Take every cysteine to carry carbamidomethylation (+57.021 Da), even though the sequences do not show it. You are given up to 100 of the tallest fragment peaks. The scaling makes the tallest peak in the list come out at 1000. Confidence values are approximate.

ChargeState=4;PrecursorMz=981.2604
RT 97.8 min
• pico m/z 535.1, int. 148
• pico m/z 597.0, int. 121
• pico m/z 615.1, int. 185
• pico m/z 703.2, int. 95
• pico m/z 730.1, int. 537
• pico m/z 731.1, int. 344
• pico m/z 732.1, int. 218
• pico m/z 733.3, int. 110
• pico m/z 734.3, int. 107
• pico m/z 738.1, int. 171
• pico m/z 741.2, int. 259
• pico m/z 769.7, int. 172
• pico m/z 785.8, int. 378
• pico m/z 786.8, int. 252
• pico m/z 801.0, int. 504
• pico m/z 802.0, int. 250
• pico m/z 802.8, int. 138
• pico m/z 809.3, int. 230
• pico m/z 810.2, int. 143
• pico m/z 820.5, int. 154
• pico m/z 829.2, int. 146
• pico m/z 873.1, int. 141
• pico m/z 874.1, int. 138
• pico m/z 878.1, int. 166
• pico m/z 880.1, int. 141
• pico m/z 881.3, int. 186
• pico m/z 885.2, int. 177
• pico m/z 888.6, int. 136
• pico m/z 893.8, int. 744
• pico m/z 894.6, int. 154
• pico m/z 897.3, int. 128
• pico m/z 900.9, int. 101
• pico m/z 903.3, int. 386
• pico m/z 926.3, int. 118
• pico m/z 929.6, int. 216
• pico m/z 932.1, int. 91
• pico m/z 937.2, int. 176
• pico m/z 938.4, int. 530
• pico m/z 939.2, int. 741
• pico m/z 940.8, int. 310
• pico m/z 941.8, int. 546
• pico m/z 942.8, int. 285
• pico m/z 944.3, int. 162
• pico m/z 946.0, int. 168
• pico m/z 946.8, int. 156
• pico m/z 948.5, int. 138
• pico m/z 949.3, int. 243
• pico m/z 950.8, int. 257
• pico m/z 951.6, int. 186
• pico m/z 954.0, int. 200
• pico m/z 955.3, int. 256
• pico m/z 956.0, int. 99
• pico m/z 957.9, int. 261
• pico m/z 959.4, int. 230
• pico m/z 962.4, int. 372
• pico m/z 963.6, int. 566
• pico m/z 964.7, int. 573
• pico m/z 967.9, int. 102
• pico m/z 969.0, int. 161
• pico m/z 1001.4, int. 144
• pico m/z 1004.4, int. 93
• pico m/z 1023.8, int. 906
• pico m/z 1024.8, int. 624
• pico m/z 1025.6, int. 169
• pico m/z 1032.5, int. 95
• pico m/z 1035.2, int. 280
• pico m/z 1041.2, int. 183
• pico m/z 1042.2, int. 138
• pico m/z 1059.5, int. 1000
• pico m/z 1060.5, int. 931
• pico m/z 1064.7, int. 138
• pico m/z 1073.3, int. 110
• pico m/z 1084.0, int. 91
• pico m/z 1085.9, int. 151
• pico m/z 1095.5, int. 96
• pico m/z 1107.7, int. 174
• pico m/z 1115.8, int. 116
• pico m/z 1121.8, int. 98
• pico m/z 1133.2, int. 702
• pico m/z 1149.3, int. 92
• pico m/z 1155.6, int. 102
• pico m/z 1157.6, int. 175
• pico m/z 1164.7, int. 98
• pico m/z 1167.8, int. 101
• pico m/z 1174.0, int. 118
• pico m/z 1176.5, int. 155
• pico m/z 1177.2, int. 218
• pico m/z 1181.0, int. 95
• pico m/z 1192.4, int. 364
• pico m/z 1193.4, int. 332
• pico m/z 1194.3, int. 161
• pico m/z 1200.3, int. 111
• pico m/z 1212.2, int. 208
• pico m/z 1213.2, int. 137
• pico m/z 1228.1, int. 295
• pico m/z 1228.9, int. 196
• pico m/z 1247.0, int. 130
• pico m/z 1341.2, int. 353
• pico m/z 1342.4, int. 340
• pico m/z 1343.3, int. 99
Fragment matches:
mz,ion
730.1,y6
801.0,y7 +A
1001.4,y9 +EA
1200.3,y12 +GAA
1023.8,y22^2
1059.5,y23^2 +A
1133.2,y24^2 +F
1176.5,y25^2 +S
1212.2,y26^2 +A
1192.4,b24^2
1228.1,b25^2 +A
597.0,b5-H2O
802.0,y7+i
Best hit: ILSDWLQDTLGVSAASFAPAAVVAAPVAGAAEAAPEVEEK [good]
PTMs: none
Mass error: +2.0 ppm
Explained intensity: 22%
Backbone bonds with an ion: 11 of 39
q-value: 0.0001
Observed mass: 3921.012 Da

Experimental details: The protease here was trypsin. The fragmentation method was CID. Fragment m/z values are accurate only to about 0.5.